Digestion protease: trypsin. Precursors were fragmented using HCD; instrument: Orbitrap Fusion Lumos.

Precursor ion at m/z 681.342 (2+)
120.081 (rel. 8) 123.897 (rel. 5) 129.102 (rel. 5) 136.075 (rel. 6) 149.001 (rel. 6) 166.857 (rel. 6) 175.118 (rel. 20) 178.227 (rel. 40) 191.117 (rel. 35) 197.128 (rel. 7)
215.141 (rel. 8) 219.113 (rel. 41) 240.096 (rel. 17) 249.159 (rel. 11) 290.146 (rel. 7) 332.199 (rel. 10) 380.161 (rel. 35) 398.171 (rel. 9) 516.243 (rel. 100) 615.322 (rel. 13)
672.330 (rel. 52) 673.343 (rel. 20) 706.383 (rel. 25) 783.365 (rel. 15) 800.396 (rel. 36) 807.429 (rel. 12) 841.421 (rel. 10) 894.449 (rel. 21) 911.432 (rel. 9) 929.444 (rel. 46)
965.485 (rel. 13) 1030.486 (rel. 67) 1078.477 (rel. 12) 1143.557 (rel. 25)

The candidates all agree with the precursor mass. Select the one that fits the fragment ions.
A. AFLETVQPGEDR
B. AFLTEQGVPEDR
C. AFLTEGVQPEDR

B, that is, AFLTEQGVPEDR. Series b and y, matched ions: 7 for A, 11 for B and 9 for C.

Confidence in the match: 0.99
Ions assigned: [(120.081, "imm. F"), (175.118, "y1"), (191.117, "a2"), (197.128, "VP internal"), (215.141, "LT internal"), (219.113, "b2"), (290.146, "y2"), (332.199, "b3"), (516.243, "y4"), (615.322, "y5"), (672.330, "y6"), (783.365, "y7-NH3"), (800.396, "y7"), (911.432, "y8-H2O"), (929.444, "y8"), (1030.486, "y9"), (1143.557, "y10")]